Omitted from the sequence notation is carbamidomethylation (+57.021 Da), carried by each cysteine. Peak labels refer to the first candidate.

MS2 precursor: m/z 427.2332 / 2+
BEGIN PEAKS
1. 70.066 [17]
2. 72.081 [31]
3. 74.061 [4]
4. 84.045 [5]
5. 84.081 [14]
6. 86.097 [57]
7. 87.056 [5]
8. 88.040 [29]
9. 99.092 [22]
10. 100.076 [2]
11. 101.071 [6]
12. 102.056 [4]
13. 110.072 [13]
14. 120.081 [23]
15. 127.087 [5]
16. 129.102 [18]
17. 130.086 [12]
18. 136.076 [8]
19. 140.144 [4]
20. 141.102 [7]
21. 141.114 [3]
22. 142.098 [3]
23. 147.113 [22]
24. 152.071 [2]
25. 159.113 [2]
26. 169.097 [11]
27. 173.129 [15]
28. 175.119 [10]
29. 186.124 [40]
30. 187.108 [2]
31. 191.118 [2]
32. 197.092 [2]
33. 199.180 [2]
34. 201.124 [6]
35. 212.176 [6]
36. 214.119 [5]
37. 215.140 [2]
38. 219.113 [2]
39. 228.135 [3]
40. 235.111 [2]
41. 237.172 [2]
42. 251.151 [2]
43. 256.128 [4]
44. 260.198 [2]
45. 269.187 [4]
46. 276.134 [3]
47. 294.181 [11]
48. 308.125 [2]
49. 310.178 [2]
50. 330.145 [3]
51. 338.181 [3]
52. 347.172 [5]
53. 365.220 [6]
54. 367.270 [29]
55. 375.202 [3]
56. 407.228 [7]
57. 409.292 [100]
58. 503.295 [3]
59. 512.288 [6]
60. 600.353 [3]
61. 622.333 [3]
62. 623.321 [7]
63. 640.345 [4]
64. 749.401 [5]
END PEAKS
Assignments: y1 +K (147.113), y2 +F (294.181), y3 +A (365.220), y4 +F (512.288), y5 +Q (640.345), b2 +NV (214.119), y1-H2O (129.102), y1-NH3 (130.086), y5-NH3 (623.321), b2-NH3 (197.092), a1 (87.056), a2 (186.124), int. QFA (347.172), int. VQF (375.202), imm(V) (72.081), imm(Q-NH3) (84.045), imm(K-NH3) (84.081), imm(Q) (101.071), imm(F) (120.081)
Possible identities: {"NVQFAFK": "99%"}
Molecular formula: C41H60N10O10
Share of listed intensity explained: 35%
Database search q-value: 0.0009
From protein: Paralyzed arrest at two-fold protein 6 (pat-6, O16785)
Species: Caenorhabditis elegans

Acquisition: Species in the dataset: Caenorhabditis elegans and Homo sapiens. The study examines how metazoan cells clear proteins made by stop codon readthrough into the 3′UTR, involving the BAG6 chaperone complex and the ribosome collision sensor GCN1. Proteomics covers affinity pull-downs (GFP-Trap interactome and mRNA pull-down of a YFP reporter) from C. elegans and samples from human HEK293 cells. Enzymatic digestion was performed using trypsin. Peptides were fragmented with HCD and the spectra were recorded on Q Exactive HF.